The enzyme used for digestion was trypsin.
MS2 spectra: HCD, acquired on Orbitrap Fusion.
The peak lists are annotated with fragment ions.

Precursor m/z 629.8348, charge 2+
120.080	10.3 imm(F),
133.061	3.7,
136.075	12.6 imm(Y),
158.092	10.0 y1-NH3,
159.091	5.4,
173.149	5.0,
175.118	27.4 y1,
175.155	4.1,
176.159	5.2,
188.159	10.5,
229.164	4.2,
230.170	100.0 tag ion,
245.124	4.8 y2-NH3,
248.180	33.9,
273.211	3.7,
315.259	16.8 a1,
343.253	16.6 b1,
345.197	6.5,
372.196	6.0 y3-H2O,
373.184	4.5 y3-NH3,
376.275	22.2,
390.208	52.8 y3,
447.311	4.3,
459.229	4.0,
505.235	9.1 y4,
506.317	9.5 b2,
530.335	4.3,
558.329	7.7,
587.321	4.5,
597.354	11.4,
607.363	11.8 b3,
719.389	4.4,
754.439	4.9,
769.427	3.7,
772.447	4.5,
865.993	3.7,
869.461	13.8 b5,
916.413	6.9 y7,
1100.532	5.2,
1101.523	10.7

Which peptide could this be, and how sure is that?
(tmt)-IYTFN(deam)QSR
Probability: 0.99

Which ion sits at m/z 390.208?
The m/z 390.208 peak is y3, meaning the last 3 residues (QSR), charge 1+.

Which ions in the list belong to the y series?
y1, y3, y4 and y7.

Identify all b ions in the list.
b1, b2, b3 and b5.